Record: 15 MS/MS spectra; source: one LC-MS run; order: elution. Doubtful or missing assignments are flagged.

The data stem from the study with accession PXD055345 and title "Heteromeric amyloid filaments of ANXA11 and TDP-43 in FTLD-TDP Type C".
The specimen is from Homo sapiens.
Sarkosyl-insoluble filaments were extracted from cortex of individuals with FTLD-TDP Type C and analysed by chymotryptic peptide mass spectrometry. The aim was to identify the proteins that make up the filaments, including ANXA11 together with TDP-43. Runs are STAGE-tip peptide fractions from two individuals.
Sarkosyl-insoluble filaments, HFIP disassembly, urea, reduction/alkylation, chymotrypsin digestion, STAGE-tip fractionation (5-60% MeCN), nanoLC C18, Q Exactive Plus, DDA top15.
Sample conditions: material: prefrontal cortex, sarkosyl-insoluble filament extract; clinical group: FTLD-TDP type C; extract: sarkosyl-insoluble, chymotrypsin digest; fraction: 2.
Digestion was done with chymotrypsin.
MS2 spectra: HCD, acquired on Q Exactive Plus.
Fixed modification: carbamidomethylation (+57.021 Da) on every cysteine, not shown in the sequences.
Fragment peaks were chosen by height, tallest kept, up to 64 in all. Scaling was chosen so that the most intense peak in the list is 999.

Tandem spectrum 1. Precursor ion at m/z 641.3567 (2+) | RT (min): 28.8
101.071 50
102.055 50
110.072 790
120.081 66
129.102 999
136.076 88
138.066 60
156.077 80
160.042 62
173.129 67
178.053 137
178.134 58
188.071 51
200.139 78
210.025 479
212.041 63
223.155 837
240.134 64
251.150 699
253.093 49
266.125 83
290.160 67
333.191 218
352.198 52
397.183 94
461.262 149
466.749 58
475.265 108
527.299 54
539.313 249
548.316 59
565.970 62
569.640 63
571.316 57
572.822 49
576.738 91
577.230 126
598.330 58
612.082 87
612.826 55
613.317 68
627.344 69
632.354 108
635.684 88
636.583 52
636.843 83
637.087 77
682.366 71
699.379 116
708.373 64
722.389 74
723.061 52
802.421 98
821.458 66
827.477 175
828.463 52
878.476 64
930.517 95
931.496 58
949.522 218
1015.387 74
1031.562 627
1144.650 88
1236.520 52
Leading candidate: HITKGGNIGAKW (confidence 99%)
Peak assignments: 333.19 -> y2 | 802.42 -> y8 | 930.52 -> y9 | 1031.56 -> y10 | 1144.65 -> y11 | 572.82 -> y11++ | 251.15 -> b2 | 352.20 -> b3 | 708.37 -> b7 | 821.46 -> b8 | 878.48 -> b9 | 949.52 -> b10 | 475.27 -> b10++ | 539.31 -> b11++ | 466.75 -> b10-NH3++ | 223.16 -> a2 | 632.35 -> prec-H2O++ | 200.14 -> int. AK | 110.07 -> imm H

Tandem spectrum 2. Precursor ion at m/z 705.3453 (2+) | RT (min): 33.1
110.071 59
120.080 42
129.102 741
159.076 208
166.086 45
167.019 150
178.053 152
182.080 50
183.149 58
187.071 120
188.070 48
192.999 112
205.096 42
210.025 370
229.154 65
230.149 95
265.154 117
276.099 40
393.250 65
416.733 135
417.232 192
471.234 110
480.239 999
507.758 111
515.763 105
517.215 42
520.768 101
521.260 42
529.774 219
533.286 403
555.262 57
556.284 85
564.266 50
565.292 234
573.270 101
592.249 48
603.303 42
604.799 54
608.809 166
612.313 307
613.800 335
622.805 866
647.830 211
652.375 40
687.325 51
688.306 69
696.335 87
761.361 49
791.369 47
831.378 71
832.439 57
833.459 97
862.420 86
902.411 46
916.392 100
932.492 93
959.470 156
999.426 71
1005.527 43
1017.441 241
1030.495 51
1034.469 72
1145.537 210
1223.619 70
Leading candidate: DAPTCRGGTTKVF (confidence 99%)
Peak assignments: 166.09 -> y1 | 265.15 -> y2 | 393.25 -> y3 | 1223.62 -> y11 | 612.31 -> y11++ | 647.83 -> y12++ | 187.07 -> b2 | 916.39 -> b9 | 1017.44 -> b10 | 1145.54 -> b11 | 573.27 -> b11++ | 622.81 -> b12++ | 603.30 -> y11-H2O++ | 999.43 -> b10-H2O | 564.27 -> b11-H2O++ | 613.80 -> b12-H2O++ | 159.08 -> a2 | 696.34 -> prec-H2O++ | 120.08 -> imm F

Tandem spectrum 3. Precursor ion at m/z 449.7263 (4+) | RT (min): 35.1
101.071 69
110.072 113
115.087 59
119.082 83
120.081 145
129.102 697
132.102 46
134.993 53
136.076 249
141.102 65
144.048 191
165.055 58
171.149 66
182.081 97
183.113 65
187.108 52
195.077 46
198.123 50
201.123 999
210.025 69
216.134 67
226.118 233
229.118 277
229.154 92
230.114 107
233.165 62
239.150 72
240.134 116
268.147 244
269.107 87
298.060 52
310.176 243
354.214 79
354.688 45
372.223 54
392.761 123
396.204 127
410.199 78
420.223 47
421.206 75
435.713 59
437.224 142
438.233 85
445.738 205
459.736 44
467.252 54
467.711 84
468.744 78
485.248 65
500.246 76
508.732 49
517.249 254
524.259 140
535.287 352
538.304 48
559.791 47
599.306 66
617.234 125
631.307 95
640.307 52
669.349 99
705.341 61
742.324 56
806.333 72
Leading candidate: DLVKCRM[Oxidation]QVDPQKY (confidence 90%)
Peak assignments: 182.08 -> y1 | 310.18 -> y2 | 438.23 -> y3 | 535.29 -> y4 | 268.15 -> y4++ | 229.12 -> b2 | 524.26 -> b8++ | 631.31 -> b10++ | 421.21 -> b10+++ | 420.22 -> y3-H2O | 201.12 -> a2 | 354.21 -> int. PQK | 101.07 -> imm Q | 136.08 -> imm Y

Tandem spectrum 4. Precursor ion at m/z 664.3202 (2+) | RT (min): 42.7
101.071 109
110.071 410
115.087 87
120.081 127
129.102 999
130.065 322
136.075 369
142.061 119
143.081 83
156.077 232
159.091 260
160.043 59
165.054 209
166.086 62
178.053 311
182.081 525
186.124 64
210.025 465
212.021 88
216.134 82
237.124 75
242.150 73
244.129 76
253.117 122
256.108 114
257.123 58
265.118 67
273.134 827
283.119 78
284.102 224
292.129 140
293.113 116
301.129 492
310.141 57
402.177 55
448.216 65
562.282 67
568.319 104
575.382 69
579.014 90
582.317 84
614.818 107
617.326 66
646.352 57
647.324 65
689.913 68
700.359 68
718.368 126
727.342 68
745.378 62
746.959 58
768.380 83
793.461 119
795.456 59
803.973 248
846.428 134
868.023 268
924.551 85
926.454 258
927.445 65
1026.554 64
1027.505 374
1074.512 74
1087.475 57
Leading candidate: NWTGTSKSGVQY (confidence 90%)
Peak assignments: 182.08 -> y1 | 310.14 -> y2 | 768.38 -> y7 | 926.45 -> y9 | 1027.51 -> y10 | 301.13 -> b2 | 402.18 -> b3 | 292.13 -> y2-H2O | 293.11 -> y2-NH3 | 448.22 -> y4-H2O | 283.12 -> b2-H2O | 284.10 -> b2-NH3 | 273.13 -> a2 | 244.13 -> int. SGV | 101.07 -> imm Q | 136.08 -> imm Y | 159.09 -> imm W

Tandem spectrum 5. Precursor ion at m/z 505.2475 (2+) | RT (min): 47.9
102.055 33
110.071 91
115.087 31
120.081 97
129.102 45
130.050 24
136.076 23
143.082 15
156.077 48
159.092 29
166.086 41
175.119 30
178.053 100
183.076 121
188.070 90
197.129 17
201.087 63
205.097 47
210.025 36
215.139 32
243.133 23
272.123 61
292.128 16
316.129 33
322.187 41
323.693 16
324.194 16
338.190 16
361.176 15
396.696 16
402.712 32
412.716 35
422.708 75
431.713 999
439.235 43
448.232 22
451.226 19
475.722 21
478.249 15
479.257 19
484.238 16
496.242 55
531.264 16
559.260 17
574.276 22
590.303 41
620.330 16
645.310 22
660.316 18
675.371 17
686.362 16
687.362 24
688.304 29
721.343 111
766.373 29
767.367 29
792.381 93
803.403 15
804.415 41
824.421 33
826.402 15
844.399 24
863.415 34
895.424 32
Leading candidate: [Acetyl]-SAAMRERF (confidence 95%)
Peak assignments: 166.09 -> y1 | 322.19 -> y2 | 451.23 -> y3 | 130.05 -> b1 | 201.09 -> b2 | 272.12 -> b3 | 559.26 -> b5 | 688.30 -> b6 | 844.40 -> b7 | 422.71 -> b7++ | 590.30 -> y4-NH3 | 721.34 -> y5-NH3 | 361.18 -> y5-NH3++ | 792.38 -> y6-NH3 | 396.70 -> y6-NH3++ | 863.42 -> y7-NH3 | 183.08 -> b2-H2O | 826.40 -> b7-H2O | 102.06 -> a1 | 660.32 -> a6 | 496.24 -> prec-H2O++ | 115.09 -> int. AA-CO | 143.08 -> int. AA | 120.08 -> imm F

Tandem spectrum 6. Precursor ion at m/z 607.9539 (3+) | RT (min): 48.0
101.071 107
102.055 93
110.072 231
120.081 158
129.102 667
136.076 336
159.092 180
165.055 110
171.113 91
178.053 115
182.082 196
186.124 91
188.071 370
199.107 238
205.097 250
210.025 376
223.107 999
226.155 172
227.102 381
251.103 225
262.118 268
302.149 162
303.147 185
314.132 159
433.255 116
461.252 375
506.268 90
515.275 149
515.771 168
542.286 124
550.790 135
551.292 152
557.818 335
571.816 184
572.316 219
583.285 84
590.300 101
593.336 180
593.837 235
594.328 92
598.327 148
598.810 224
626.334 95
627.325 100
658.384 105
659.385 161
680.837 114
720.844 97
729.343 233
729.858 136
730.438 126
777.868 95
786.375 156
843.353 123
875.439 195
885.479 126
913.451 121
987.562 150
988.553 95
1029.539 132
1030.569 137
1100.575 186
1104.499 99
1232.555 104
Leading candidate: SYNPKQNDSERLQGW (confidence 99%)
Peak assignments: 205.10 -> y1 | 262.12 -> y2 | 875.44 -> y7 | 1104.50 -> y9 | 1232.56 -> y10 | 680.84 -> y11++ | 786.38 -> y13++ | 251.10 -> b2 | 590.30 -> b5 | 720.84 -> y12-NH3++ | 777.87 -> y13-NH3++ | 223.11 -> a2 | 583.29 -> int. PKQND | 101.07 -> imm Q | 102.06 -> imm E | 136.08 -> imm Y | 159.09 -> imm W

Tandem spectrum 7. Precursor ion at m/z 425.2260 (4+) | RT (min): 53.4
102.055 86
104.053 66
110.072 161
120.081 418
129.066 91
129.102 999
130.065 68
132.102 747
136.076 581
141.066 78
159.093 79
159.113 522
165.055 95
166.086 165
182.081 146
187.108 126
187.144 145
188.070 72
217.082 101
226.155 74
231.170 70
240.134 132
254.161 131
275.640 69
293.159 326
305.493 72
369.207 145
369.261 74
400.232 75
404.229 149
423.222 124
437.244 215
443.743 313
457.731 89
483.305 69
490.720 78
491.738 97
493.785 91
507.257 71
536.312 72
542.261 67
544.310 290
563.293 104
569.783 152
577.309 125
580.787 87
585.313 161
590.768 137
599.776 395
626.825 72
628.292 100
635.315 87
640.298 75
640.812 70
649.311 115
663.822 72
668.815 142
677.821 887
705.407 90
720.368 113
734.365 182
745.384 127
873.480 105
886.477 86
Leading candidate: TDAKTRSHADDVGLVL (confidence 90%)
Peak assignments: 132.10 -> y1 | 231.17 -> y2 | 217.08 -> b2 | 542.26 -> b10++ | 599.78 -> b11++ | 649.31 -> b12++ | 677.82 -> b13++ | 734.37 -> b14++ | 590.77 -> b11-H2O++ | 668.82 -> b13-H2O++ | 110.07 -> imm H
Likely interfering peptide: RLVNQEIEKF (3+, m/z 425.91): 166.09 -> y1 | 369.26 -> b3 | 423.22 -> y3 | 483.31 -> b4 | 536.31 -> y4

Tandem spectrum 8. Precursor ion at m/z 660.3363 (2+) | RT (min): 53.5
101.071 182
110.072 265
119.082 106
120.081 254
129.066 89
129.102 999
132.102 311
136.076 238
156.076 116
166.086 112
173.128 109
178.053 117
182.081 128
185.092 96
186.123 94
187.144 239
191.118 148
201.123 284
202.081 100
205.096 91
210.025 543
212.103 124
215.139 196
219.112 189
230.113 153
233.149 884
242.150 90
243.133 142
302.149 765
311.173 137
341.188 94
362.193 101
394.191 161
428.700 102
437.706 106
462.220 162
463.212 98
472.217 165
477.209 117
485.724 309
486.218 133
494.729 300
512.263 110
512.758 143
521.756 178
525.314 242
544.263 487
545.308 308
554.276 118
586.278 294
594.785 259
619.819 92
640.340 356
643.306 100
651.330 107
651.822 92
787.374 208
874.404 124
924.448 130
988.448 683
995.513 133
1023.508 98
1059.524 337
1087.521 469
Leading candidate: SPRAIDM[Oxidation]SNVTL (confidence 99%)
Peak assignments: 132.10 -> y1 | 233.15 -> y2 | 185.09 -> b2 | 525.31 -> b5 | 640.34 -> b6 | 787.37 -> b7 | 394.19 -> b7++ | 874.40 -> b8 | 437.71 -> b8++ | 988.45 -> b9 | 494.73 -> b9++ | 1087.52 -> b10 | 544.26 -> b10++ | 594.79 -> b11++ | 215.14 -> y2-H2O | 428.70 -> b8-H2O++ | 924.45 -> b9-CH4SO | 485.72 -> b9-H2O++ | 486.22 -> b9-NH3++ | 586.28 -> b11-NH3++ | 1059.52 -> a10 | 651.33 -> prec-H2O++ | 651.82 -> prec-NH3++ | 173.13 -> int. VT-CO | 201.12 -> int. VT | 202.08 -> int. SN

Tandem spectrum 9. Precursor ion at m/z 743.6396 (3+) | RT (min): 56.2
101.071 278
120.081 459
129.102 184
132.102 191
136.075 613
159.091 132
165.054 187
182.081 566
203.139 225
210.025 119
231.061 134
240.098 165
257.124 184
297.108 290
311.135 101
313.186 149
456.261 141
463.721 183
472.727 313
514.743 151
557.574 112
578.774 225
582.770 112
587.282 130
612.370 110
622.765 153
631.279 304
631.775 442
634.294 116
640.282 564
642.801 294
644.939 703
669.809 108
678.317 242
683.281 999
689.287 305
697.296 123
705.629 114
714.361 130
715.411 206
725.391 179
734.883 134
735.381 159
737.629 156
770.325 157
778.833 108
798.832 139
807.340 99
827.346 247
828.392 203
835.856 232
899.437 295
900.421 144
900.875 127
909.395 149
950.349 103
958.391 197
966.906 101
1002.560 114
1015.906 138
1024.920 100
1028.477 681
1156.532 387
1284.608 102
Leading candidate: DRMRRGGDGYDGGYGGFDDY (confidence 99%)
Peak assignments: 182.08 -> y1 | 297.11 -> y2 | 950.35 -> y9 | 472.73 -> b8++ | 582.77 -> b10++ | 640.28 -> b11++ | 697.30 -> b13++ | 778.83 -> b14++ | 807.34 -> b15++ | 835.86 -> b16++ | 909.40 -> b17++ | 966.91 -> b18++ | 463.72 -> b8-H2O++ | 631.28 -> b11-H2O++ | 631.78 -> b11-NH3++ | 770.33 -> b14-NH3++ | 798.83 -> b15-NH3++ | 827.35 -> b16-NH3++ | 900.88 -> b17-NH3++ | 958.39 -> b18-NH3++ | 1015.91 -> b19-NH3++ | 737.63 -> prec-H2O+++ | 231.06 -> int. DD | 120.08 -> imm F | 136.08 -> imm Y
Likely interfering peptide: LWREENAEQQAL (2+, m/z 743.87): 132.10 -> y1 | 203.14 -> y2 | 714.36 -> b5 | 899.44 -> b7 | 1028.48 -> b8 | 1156.53 -> b9

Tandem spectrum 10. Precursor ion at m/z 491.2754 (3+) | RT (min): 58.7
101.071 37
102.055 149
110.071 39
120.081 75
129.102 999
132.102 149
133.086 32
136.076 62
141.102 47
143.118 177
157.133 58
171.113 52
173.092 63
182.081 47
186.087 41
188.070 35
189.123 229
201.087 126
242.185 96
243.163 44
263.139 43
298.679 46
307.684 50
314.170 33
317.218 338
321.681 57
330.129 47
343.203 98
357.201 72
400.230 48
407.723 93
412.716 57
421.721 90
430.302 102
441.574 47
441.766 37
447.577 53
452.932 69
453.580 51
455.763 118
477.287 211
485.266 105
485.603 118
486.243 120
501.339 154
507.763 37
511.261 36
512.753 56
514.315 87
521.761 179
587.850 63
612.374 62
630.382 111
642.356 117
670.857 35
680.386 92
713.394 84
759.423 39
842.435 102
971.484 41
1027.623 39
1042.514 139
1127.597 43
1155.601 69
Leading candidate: DKRIEAEEAIKGL (confidence 99%)
Peak assignments: 132.10 -> y1 | 189.12 -> y2 | 317.22 -> y3 | 430.30 -> y4 | 501.34 -> y5 | 630.38 -> y6 | 759.42 -> y7 | 452.93 -> y12+++ | 400.23 -> b3 | 642.36 -> b5 | 321.68 -> b5++ | 713.39 -> b6 | 357.20 -> b6++ | 842.44 -> b7 | 421.72 -> b7++ | 971.48 -> b8 | 486.24 -> b8++ | 1042.51 -> b9 | 521.76 -> b9++ | 1155.60 -> b10 | 670.86 -> b12++ | 171.11 -> y2-H2O | 612.37 -> y6-H2O | 412.72 -> b7-H2O++ | 512.75 -> b9-H2O++ | 1127.60 -> a10 | 485.27 -> prec-H2O+++ | 485.60 -> prec-NH3+++ | 173.09 -> int. EA-CO | 201.09 -> int. EA | 242.19 -> int. IK | 314.17 -> int. IEA | 330.13 -> int. EAE | 102.06 -> imm E

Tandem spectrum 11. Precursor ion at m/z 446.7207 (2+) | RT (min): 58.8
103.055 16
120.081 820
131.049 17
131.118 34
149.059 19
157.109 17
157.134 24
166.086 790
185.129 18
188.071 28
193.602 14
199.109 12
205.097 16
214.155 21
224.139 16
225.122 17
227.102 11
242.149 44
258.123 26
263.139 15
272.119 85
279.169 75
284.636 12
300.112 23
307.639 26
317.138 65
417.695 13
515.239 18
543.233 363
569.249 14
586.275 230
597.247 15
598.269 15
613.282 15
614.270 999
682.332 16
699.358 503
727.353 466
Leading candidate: RCPEALF (confidence 35%) or RCPEAIF (confidence 35%)
Peak assignments (best match): 166.09 -> y1 | 279.17 -> y2 | 317.14 -> b2 | 543.23 -> b4 | 272.12 -> b4++ | 614.27 -> b5 | 307.64 -> b5++ | 727.35 -> b6 | 300.11 -> b2-NH3 | 597.25 -> b5-NH3 | 515.24 -> a4 | 586.28 -> a5 | 699.36 -> a6 | 157.13 -> int. AL-CO | 185.13 -> int. AL | 199.11 -> int. PE-CO | 227.10 -> int. PE | 120.08 -> imm F

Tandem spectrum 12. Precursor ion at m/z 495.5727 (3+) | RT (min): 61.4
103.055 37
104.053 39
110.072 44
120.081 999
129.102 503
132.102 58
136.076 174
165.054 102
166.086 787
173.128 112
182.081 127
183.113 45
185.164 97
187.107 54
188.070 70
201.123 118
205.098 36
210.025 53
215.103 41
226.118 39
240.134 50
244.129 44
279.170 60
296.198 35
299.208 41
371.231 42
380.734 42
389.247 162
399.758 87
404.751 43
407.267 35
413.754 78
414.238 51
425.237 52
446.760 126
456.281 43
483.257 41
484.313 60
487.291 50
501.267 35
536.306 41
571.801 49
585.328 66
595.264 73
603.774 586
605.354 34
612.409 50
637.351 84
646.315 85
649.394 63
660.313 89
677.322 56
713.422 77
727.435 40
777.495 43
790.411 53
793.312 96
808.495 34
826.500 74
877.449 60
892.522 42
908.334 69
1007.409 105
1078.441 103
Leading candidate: KAVDSSSMREDLF (confidence 90%)
Peak assignments: 166.09 -> y1 | 279.17 -> y2 | 299.21 -> b3 | 414.24 -> b4 | 501.27 -> b5 | 603.77 -> b11++ | 660.31 -> b12++ | 183.11 -> b2-NH3 | 483.26 -> b5-H2O | 595.26 -> b11-NH3++ | 187.11 -> int. VD-CO | 215.10 -> int. VD | 104.05 -> imm M | 120.08 -> imm F

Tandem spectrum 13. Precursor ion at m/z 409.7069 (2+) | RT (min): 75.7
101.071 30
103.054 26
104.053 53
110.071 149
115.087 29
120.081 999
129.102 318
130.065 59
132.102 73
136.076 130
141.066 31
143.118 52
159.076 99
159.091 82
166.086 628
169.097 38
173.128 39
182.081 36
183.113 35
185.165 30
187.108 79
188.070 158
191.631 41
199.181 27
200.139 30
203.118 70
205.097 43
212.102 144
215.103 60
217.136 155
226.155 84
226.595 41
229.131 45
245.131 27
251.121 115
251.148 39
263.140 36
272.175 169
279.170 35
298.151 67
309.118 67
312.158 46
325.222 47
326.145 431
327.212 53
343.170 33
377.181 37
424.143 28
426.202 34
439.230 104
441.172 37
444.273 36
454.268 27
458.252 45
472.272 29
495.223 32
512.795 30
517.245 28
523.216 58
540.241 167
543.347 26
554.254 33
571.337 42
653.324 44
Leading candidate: VDPNNIF (confidence 80%)
Peak assignments: 166.09 -> y1 | 279.17 -> y2 | 215.10 -> b2 | 312.16 -> b3 | 426.20 -> b4 | 540.24 -> b5 | 653.32 -> b6 | 523.22 -> b5-NH3 | 187.11 -> a2 | 326.15 -> int. PNN | 439.23 -> int. PNNI | 441.17 -> int. DPNN | 120.08 -> imm F

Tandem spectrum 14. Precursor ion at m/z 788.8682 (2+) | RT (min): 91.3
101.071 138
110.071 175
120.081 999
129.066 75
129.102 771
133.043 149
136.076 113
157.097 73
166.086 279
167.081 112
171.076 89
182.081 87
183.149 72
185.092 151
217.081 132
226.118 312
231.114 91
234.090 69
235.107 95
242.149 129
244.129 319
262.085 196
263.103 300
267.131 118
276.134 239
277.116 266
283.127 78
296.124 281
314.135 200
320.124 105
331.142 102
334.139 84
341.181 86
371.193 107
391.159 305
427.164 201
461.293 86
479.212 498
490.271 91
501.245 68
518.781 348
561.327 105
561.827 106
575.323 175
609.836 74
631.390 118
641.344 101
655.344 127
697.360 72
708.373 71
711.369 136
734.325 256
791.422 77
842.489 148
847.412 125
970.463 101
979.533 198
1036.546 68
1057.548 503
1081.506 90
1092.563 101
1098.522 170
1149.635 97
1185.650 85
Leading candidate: LPSLEGNMQQPSEF (confidence 90%)
Peak assignments: 166.09 -> y1 | 479.21 -> y4 | 711.37 -> b7 | 970.46 -> b9 | 1098.52 -> b10 | 277.12 -> y2-H2O | 183.15 -> a2 | 296.12 -> int. PSE-H2O | 314.14 -> int. PSE | 101.07 -> imm Q | 120.08 -> imm F
Likely interfering peptide: AGFDKPILHGLCTF (2+, m/z 788.40): 129.07 -> b2 | 267.13 -> y2 | 276.13 -> b3 | 391.16 -> b4 | 427.16 -> y3 | 734.33 -> y6 | 847.41 -> y7 | 979.53 -> b9 | 1057.55 -> y9 | 1149.64 -> b11

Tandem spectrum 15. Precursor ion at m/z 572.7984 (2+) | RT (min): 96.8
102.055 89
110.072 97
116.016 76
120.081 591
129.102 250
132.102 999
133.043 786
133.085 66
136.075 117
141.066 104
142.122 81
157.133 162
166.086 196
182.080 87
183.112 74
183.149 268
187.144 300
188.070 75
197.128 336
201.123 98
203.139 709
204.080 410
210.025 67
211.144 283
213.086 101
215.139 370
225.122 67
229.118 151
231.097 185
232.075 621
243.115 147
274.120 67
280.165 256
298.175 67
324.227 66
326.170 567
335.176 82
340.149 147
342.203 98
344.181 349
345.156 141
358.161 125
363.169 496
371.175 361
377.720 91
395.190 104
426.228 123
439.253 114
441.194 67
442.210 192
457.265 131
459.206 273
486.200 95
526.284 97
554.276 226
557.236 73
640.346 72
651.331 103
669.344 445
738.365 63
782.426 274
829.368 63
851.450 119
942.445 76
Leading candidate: ITEIDPICAL (confidence 99%)
Peak assignments: 132.10 -> y1 | 203.14 -> y2 | 363.17 -> y3 | 215.14 -> b2 | 344.18 -> b3 | 457.27 -> b4 | 669.34 -> b6 | 782.43 -> b7 | 345.16 -> y3-H2O | 197.13 -> b2-H2O | 326.17 -> b3-H2O | 439.25 -> b4-H2O | 554.28 -> b5-H2O | 651.33 -> b6-H2O | 187.14 -> a2 | 183.15 -> int. PI-CO | 201.12 -> int. ID-CO | 204.08 -> int. CA-CO | 211.14 -> int. PI | 213.09 -> int. DP | 229.12 -> int. ID | 231.10 -> int. TE | 232.08 -> int. CA | 274.12 -> int. IC | 340.15 -> int. EID-H2O | 358.16 -> int. EID | 371.18 -> int. PIC | 442.21 -> int. PICA | 459.21 -> int. TEID | 486.20 -> int. DPIC | 102.06 -> imm E | 133.04 -> imm C(cam)